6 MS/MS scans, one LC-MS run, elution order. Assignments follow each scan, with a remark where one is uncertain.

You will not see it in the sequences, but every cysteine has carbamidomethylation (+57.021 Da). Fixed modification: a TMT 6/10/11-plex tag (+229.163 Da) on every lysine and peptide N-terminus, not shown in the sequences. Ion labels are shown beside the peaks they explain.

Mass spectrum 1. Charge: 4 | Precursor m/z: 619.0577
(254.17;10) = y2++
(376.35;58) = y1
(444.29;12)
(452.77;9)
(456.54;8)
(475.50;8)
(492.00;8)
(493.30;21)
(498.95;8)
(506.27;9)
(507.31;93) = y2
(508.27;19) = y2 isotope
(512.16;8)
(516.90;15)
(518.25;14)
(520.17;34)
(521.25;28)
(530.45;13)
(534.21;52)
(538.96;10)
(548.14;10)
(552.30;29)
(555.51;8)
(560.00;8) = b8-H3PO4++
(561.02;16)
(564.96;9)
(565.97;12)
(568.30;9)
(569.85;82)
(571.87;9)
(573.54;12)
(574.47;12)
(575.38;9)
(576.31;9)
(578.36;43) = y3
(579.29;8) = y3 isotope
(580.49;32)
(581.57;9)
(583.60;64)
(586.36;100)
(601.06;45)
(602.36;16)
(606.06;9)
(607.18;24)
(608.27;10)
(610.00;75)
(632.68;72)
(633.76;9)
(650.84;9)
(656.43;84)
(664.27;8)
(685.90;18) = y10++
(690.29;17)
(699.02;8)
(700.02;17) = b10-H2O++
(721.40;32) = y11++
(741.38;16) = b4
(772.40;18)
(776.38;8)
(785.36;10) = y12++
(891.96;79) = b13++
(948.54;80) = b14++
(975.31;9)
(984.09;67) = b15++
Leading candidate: TS(+79.97)QDYQALTVHDNLAMK - 50% or TSQDY(+79.97)QALTVHDNLAMK - 25% or T(+79.97)SQDYQALTVHDNLAMK - 20%
Positional isomers that this scan does not fully resolve.

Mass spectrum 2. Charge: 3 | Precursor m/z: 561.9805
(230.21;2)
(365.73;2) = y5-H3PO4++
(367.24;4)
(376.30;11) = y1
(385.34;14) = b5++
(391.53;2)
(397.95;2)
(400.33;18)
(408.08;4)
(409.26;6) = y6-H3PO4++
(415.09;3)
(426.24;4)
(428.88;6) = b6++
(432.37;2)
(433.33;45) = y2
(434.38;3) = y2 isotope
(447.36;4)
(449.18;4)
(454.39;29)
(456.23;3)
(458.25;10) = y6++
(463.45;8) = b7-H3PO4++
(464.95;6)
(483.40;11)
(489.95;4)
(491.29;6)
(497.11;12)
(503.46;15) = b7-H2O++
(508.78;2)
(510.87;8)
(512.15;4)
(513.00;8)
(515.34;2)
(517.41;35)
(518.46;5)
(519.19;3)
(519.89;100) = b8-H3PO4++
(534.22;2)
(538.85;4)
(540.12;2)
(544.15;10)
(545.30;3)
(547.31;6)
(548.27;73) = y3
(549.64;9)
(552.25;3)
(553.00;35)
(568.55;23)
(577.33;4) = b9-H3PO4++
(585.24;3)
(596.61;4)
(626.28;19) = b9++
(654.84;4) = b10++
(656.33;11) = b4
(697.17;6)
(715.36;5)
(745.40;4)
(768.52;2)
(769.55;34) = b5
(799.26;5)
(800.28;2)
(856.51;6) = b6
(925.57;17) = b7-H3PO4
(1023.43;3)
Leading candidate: LLEAISS(+79.97)LDGK - 98%
Elemental formula: C66[13C]8H129N14[15N]2O25P
Error: -3.8 ppm
Backbone bonds with an ion: 6 of 10

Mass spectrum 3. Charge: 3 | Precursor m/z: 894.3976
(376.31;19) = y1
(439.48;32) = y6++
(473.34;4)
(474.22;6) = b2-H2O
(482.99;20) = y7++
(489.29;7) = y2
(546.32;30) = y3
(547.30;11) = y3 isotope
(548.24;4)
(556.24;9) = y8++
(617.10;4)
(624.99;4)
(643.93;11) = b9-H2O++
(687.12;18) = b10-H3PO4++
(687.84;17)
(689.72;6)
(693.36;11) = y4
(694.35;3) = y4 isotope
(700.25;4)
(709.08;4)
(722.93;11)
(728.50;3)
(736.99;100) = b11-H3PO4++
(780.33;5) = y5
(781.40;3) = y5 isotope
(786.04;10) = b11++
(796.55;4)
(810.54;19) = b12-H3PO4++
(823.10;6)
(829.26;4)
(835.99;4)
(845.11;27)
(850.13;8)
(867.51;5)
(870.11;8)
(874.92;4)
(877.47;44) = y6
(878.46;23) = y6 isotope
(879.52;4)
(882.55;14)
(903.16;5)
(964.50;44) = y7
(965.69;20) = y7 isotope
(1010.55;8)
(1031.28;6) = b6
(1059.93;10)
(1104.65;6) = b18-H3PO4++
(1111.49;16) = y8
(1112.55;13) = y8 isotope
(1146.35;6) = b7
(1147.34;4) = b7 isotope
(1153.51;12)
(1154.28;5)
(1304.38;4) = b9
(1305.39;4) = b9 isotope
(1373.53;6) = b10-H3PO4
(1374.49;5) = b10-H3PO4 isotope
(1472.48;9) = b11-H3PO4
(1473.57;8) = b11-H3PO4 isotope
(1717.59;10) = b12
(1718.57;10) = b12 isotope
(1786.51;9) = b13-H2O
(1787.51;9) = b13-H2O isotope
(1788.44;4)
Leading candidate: FDS(+79.97)NEEDSAS(+79.97)VFSPSFGLK - 55% or FDS(+79.97)NEEDS(+79.97)ASVFSPSFGLK - 40%
Positional isomers that this scan does not fully resolve.

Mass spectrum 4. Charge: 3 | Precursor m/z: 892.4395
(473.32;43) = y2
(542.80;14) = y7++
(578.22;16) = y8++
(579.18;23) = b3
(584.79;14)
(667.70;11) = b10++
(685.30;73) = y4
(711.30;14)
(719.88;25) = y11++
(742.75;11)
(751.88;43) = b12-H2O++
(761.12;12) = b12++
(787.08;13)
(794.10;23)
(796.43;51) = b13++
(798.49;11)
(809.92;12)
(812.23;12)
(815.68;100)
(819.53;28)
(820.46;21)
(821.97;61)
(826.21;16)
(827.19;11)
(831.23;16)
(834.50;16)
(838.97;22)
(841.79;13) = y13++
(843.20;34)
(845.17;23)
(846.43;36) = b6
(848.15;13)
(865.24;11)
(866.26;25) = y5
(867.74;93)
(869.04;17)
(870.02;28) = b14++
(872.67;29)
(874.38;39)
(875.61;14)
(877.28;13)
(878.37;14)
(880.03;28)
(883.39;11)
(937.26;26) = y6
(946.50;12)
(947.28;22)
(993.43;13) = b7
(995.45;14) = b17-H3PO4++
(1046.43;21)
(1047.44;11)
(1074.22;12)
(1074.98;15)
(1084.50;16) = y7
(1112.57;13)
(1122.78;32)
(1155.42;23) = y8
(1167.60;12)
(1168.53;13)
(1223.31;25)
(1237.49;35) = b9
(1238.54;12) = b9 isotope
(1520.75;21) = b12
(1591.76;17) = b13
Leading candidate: DFSPGLFEDPSVAFAT(+79.97)PDPK - 99%
Elemental formula: C115[13C]8H182N23[15N]2O39P
Error: -0.3 ppm
Backbone bonds with an ion: 11 of 19

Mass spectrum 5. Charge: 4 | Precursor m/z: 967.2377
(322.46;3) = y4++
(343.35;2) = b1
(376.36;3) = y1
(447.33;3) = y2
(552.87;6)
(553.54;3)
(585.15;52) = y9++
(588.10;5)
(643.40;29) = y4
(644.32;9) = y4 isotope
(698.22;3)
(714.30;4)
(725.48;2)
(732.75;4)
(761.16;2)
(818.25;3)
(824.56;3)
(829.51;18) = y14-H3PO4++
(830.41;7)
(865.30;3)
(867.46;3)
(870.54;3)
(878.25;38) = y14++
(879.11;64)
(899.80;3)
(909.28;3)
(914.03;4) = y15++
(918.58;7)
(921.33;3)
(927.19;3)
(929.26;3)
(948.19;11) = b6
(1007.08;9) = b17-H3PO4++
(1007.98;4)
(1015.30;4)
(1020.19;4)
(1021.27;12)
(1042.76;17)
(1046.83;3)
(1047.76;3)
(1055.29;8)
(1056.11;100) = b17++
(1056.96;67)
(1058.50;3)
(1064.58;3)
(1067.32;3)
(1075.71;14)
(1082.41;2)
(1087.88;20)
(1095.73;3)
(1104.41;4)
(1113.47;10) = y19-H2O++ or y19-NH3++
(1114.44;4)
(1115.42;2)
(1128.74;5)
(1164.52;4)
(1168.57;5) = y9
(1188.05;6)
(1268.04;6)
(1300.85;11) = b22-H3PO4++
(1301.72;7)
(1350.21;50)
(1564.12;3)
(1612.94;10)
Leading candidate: IPPMLS(+79.97)PVHVQDSTDLAPPS(+79.97)PEPPM(+15.99)LAPVAK - 50% or IPPMLSPVHVQDS(+79.97)TDLAPPS(+79.97)PEPPM(+15.99)LAPVAK - 35% or IPPMLSPVHVQDST(+79.97)DLAPPS(+79.97)PEPPM(+15.99)LAPVAK - 15%
Positional isomers that this scan does not fully resolve.

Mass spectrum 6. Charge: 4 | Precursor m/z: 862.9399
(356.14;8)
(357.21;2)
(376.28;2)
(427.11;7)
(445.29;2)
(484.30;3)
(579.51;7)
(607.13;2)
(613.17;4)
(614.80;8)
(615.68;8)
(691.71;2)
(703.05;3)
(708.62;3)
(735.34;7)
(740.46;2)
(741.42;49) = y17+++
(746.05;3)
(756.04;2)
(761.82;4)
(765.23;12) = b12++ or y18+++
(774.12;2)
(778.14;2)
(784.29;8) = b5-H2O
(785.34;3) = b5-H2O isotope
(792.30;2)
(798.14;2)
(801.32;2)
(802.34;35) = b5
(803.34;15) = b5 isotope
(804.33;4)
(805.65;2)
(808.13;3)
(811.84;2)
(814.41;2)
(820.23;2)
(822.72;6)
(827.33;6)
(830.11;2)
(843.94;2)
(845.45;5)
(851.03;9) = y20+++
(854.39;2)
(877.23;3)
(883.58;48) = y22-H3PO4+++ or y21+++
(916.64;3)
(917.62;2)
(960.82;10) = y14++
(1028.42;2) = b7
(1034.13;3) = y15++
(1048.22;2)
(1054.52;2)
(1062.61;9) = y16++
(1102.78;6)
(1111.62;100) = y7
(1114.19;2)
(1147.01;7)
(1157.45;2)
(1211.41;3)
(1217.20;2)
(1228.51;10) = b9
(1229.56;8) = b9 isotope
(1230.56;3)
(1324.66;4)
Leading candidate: WAESVPEEAPGFS(+79.97)NTSLIILHQLEDK - 50% or WAESVPEEAPGFSNTS(+79.97)LIILHQLEDK - 30% or WAESVPEEAPGFSNT(+79.97)SLIILHQLEDK - 15%
Positional isomers that this scan does not fully resolve.

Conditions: Origin (species): Homo sapiens. The digestion used trypsin. Fragmentation was carried out by CID, with Orbitrap Fusion Lumos as the instrument. Expect fragment mass errors of up to 0.5 m/z.